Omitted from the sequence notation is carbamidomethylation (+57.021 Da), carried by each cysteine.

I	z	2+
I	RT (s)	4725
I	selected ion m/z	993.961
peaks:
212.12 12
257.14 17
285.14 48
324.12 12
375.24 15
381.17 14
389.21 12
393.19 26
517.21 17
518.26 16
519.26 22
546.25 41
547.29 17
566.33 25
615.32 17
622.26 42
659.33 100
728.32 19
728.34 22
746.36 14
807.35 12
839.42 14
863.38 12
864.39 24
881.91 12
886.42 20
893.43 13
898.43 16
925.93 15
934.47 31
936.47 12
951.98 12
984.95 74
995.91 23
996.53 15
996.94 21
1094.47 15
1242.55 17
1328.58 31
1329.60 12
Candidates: {"HFNFLSFTELENDSMR": "99%"}
Calculated mass: 1985.8942 Da; Share of listed intensity explained: 53%; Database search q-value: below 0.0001; Measured neutral mass: 1985.907 Da; Order not shown by the fragments: H1-F2, N3-F4, T8-E9, L10-E11, N12-D13, S14-R16
Assigned peaks: 659.33: b5 | 984.95: precursor-H2O++ | 285.14: b2 | 622.26: y5 | 546.25: b4 | 1328.58: y11 | 393.19: y3 | 864.39: y7 | 728.34: b6-H2O | 257.14: a2 | 1094.47: y9 | 746.36: b6 | 381.17: b3-H2O | 893.43: b7

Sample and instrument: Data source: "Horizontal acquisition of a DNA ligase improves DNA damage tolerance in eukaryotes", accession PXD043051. Organism: Adineta vaga. Sample details: material: whole animal soluble protein extract. Proteins were proteolysed with trypsin. The instrument used was timsTOF Pro.